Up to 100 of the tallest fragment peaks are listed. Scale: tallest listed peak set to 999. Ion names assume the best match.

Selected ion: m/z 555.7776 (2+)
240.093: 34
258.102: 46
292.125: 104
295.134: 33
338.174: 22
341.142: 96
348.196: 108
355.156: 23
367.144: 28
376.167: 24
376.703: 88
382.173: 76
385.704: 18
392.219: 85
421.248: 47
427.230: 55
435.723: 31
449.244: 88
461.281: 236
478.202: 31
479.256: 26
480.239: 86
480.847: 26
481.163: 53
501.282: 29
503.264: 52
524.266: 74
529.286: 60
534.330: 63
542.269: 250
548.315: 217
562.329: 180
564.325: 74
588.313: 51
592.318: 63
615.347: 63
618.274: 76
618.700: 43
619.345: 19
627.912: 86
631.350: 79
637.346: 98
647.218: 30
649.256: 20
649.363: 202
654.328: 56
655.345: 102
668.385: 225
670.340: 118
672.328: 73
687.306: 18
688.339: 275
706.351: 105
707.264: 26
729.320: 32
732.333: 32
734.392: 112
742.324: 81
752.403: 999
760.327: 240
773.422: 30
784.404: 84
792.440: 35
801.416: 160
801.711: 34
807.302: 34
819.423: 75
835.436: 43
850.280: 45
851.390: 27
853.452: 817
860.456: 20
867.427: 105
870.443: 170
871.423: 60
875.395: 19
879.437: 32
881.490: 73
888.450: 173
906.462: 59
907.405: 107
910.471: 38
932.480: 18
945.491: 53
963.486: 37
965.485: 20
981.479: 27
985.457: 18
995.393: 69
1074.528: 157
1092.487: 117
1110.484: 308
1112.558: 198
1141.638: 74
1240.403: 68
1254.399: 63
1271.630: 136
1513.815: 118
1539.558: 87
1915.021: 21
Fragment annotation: 292.125 is y2+; 542.269 is y4+; 655.345 is y5+; 752.403 is y6+; 376.703 is y6++; 853.452 is y7+; 427.230 is y7++; 981.479 is y8+; 258.102 is b2+; 706.351 is b6+; 819.423 is b7+; 906.462 is b8+; 524.266 is y4-H2O+; 637.346 is y5-H2O+; 734.392 is y6-H2O+; 835.436 is y7-H2O+; 963.486 is y8-H2O+; 240.093 is b2-H2O+; 341.142 is b3-H2O+; 688.339 is b6-H2O+; 801.416 is b7-H2O+; 888.450 is b8-H2O+; 338.174 is int HIS; 348.196 is int PIH; 449.244 is int TPIH; 461.281 is int PIHI; 548.315 is int PIHIS
Candidate: EQTPIHISW
Certainty: near certain
Also possible: none in contention
Chemical formula: C51H75N13O15 | Error: -8.9 ppm | Backbone bonds with an ion: 8 of 8 | From protein: Cyclin-dependent kinase inhibitor 3 (CDKN3, Q16667) | Residues: 23-31 | Species: Homo sapiens | Measured neutral mass: 1109.541 Da | Order not fixed by the main ion series: none

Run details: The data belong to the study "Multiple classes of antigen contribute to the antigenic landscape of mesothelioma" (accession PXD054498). The sample was sourced from Homo sapiens. Sample conditions: material: pleural effusion cells; clinical group: epithelioid malignant pleural mesothelioma; extract: HLA class I peptides (W6/32 immunoprecipitation). The peptides were measured without protease digestion. Instrument of acquisition: Bruker Daltonics timsTOF series.